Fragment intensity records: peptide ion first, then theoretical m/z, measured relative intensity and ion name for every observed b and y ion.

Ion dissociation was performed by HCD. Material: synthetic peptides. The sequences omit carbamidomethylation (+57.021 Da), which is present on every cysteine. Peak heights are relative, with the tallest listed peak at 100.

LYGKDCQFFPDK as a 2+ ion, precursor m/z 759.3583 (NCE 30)
147.113 23 y1
262.140 14 y2
277.155 6 b2
334.176 3 b3
359.193 100 y3
506.261 19 y4
577.298 5 b5
621.285 50 y10 2+
653.329 6 y5
702.816 34 y11 2+
737.329 4 b6
941.419 15 y7
1012.456 11 b8
1056.446 25 y8
1159.524 17 b9
1241.562 33 y10

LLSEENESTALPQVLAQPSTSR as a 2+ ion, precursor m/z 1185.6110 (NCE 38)
175.119 12 y1
227.175 11 b2
262.151 6 y2
314.207 5 b3
363.199 5 y3
443.250 2 b4
450.231 3 y4
547.283 76 y5
572.293 3 b5
675.342 14 y6
686.336 2 b6
746.379 20 y7
815.378 3 b7
859.463 20 y8
958.532 6 y9
1003.458 1 b9
1074.495 1 b10
1086.590 3 y10
1183.643 100 y11
1296.727 17 y12
1367.764 12 y13
1468.812 8 y14
1555.844 10 y15
1684.886 3 y16
1798.929 2 y17
1927.972 1 y18

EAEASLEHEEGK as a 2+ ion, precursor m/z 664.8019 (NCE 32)
147.113 48 y1
201.087 59 b2
204.134 44 y2
330.130 29 b3
462.219 27 y4
500.241 27 y9 2+
564.762 23 y10 2+
599.278 51 y5
600.281 26 y11 2+
728.321 25 y6
841.405 53 y7
928.437 100 y8
999.474 66 y9
1128.517 34 y10

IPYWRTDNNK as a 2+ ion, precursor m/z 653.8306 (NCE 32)
147.113 9 y1
211.144 7 b2
261.156 4 y2
374.207 1 b3
375.199 8 y3
467.230 3 y7 2+
490.226 1 y4
548.762 8 y8 2+
591.273 2 y5
597.289 100 y9 2+
747.374 5 y6
932.462 7 b7
933.454 16 y7
1046.505 4 b8
1096.517 19 y8
1160.548 3 b9
1193.570 13 y9

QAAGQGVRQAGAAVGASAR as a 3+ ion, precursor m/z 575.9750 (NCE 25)
175.119 3 y1
200.103 22 b2
271.140 8 b3
280.661 13 y6 2+
316.180 4 y7 2+
328.162 8 b4
333.188 5 y3
351.698 2 y8 2+
380.209 3 y9 2+
384.709 4 b8 2+
404.225 12 y4
448.738 4 b9 2+
456.220 3 b5
461.247 100 y5
484.257 12 b10 2+
512.768 4 b11 2+
548.286 8 b12 2+
557.807 26 y12 2+
560.315 43 y6
583.805 18 b13 2+
607.342 8 y13 2+
631.352 27 y7
633.339 8 b14 2+
635.852 66 y14 2+
661.850 2 b15 2+
699.882 11 y15 2+
702.389 7 y8
728.392 39 y16 2+
759.411 22 y9
763.911 76 y17 2+
799.430 16 y18 2+
830.448 4 y10

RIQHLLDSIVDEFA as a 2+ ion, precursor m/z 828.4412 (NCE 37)
237.123 30 y2
438.756 46 b7 2+
482.272 100 b8 2+
535.310 39 b4
538.814 14 b9 2+
645.862 24 b11 2+
648.394 28 b5
761.478 18 b6
876.505 39 b7
963.537 25 b8
1076.621 14 b9
1175.690 10 b10
1290.716 23 b11

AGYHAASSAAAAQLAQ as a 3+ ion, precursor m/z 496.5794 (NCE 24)
129.066 3 b2
147.076 100 y1
218.114 26 y2
331.198 8 y3
373.167 3 b8 2+
408.685 18 b9 2+
444.204 29 b10 2+
459.256 6 y4
479.723 53 b11 2+
500.225 4 b5
515.241 42 b12 2+
530.293 10 y5
571.262 5 b6
579.270 39 b13 2+
601.330 8 y6
635.812 22 b14 2+
658.294 8 b7
672.367 11 y7
745.326 9 b8
816.363 23 b9
887.401 21 b10
958.438 13 b11
1029.475 8 b12
1157.533 8 b13

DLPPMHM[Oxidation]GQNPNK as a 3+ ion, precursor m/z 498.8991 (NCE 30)
131.081 2 y2 2+
147.113 16 y1
229.118 11 b2
261.156 5 y2
358.208 14 y3
471.217 9 y8 2+
472.251 4 y4
536.737 3 y9 2+
585.263 50 y10 2+
633.790 100 y11 2+
657.331 4 y6
804.367 12 y7

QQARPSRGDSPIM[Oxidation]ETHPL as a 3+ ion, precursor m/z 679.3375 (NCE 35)
229.155 100 y2
257.124 2 b2
484.263 4 b4
498.752 28 b9 2+
542.268 5 b10 2+
647.337 10 b12 2+
720.854 4 b13 2+
776.875 3 y14 2+
785.376 13 b14 2+
824.449 3 b7
835.899 11 b15 2+
890.444 12 y16 2+
904.429 13 b16 2+
996.497 5 b9

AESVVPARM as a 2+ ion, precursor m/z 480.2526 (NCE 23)
150.058 2 y1
201.087 38 b2
237.628 2 y4 2+
287.163 4 y5 2+
288.119 13 b3
377.197 1 y3
380.213 4 y7 2+
387.187 16 b4
405.727 1 b8 2+
444.734 1 y8 2+
474.249 100 y4
486.256 12 b5
573.318 55 y5
672.386 15 y6
759.418 72 y7

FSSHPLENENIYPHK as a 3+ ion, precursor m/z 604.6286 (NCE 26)
147.113 34 y1
284.172 45 y2
381.224 100 y3
386.211 23 y6 2+
399.693 8 b7 2+
450.732 7 y7 2+
456.714 20 b8 2+
459.199 32 b4
507.754 9 y8 2+
521.235 30 b9 2+
544.288 89 y4
578.257 36 b10 2+
634.799 17 b11 2+
657.372 52 y5
669.336 20 b6
677.344 83 y11 2+
745.873 10 y12 2+
771.415 54 y6
789.389 24 y13 2+
798.378 33 b7
832.905 29 y14 2+
833.386 30 b14 2+
900.457 8 y7
912.421 43 b8
1014.500 6 y8
1041.464 40 b9
1155.506 36 b10
1268.591 6 b11